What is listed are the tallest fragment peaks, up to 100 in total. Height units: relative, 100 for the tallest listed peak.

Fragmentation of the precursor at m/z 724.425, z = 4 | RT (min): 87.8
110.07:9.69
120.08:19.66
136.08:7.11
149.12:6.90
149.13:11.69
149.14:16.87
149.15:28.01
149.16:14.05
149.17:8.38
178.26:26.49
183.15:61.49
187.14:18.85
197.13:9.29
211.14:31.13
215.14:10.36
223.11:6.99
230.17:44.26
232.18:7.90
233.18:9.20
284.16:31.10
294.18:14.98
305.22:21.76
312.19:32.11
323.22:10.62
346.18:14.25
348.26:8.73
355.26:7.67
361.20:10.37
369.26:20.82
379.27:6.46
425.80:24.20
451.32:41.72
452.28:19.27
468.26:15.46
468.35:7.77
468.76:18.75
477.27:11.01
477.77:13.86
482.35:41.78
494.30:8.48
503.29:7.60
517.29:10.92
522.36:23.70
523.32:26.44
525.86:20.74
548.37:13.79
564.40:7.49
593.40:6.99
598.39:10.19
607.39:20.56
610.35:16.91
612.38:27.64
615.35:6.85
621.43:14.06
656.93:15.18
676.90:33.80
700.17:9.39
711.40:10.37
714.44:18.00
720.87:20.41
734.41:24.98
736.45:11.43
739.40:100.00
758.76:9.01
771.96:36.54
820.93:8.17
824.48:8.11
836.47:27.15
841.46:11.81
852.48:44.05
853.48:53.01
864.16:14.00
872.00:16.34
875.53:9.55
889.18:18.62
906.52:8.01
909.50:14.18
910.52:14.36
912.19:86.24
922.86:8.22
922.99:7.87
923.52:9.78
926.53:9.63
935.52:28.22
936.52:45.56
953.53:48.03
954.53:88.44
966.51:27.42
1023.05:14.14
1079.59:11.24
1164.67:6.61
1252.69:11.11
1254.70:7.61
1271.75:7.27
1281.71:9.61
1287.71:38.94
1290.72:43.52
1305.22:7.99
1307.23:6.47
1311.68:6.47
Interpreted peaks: 451.32 y1 | 522.36 y2 | 621.43 y3 | 736.45 y4 | 612.38 y8^2+ | 676.90 y9^2+ | 734.41 y10^2+ | 841.46 y12^2+ | 922.99 y13^2+ | 966.51 y14^2+ | 1023.05 y15^2+ | 1079.59 y16^2+ | 369.26 b1^2+ | 425.80 b2^2+ | 482.35 b3^2+ | 525.86 b4^2+ | 607.39 b5^2+ | 656.93 b6^2+ | 714.44 b7^2+ | 771.96 b8^2+ | 836.47 b9^2+ | 872.00 b10^2+ | 758.76 b14^3+ | 875.53 y5-NH3 | 598.39 b5-H2O^2+ | 936.52 b11-H2O^2+ | 477.27 int. LLSY | 120.08 imm(F) | 136.08 imm(Y) | 305.22 tag ion
Best candidate: (+304.21)-K(+304.21)LLSYVDDEAFIRDVAK(+304.21) - very strong, 99%
Modifications: a TMTpro tag on the N-terminus, a TMTpro tag on K1 and a TMTpro tag on K17
Share of listed intensity explained: 31%
Backbone bonds with an ion: 14 of 16
Observed mass: 2893.671 Da
Residues the ladder does not order: F11-R13

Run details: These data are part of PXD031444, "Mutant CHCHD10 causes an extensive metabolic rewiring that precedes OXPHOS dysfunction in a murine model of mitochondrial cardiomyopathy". Sample source (organism): Mus musculus. The sample: material: heart. Enzyme used for proteolysis: trypsin. The mass spectrometer used was Orbitrap Fusion Lumos, with HCD as the fragmentation method.